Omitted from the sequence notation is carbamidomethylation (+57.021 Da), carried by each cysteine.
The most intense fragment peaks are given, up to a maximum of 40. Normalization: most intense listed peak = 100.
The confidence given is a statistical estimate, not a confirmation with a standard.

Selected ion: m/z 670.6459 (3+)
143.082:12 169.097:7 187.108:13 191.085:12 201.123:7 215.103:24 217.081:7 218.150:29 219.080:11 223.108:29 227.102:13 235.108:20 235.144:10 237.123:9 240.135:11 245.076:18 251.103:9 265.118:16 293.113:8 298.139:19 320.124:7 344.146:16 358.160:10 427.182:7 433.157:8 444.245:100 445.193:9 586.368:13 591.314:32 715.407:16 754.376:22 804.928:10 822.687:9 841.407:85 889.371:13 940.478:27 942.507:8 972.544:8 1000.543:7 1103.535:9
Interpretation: VDELSMMTYVSYFPEAK
Certainty: very strong, 99%
Molecular formula: C91H136N18O29S2
Theoretical neutral mass: 2008.9162 Da
Error: -0.2 ppm
Matched intensity: 75%
Backbone bonds with an ion: 9 of 16
From protein: Calponin-homology (CH) domain-containing protein (NEMVEDRAFT_v1g239614, A7RNL3)
Position in protein: 573-589
Measured neutral mass: 2008.916 Da
Interpreted peaks:
143.082 12 unassigned
169.097 7 unassigned
187.108 13 a2
191.085 12 internal SM-CO
201.123 7 y2-NH3
215.103 24 b2
217.081 7 internal DE-CO
218.150 29 y2
219.080 11 internal SM
223.108 29 internal SY-CO
227.102 13 internal PE
235.108 20 unassigned
235.144 10 unassigned
237.123 9 internal TY-CO
240.135 11 unassigned
245.076 18 internal DE
251.103 9 internal SY
265.118 16 internal TY
293.113 8 unassigned
298.139 19 internal PEA
320.124 7 unassigned
344.146 16 b3
358.160 10 internal DEL
427.182 7 unassigned
433.157 8 unassigned
444.245 100 y4
445.193 9 internal DELS
586.368 13 unassigned
591.314 32 y5
715.407 16 unassigned
754.376 22 y6
804.928 10 unassigned
822.687 9 unassigned
841.407 85 y7
889.371 13 unassigned
940.478 27 y8
942.507 8 unassigned
972.544 8 unassigned
1000.543 7 unassigned
1103.535 9 y9

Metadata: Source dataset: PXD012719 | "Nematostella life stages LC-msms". Source organism: Nematostella vectensis. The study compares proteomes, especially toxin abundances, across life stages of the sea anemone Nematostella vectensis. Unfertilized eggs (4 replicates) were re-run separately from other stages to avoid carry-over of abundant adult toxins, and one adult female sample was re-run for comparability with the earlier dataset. Proteins were proteolysed with trypsin. Data were collected with HCD fragmentation on Q Exactive.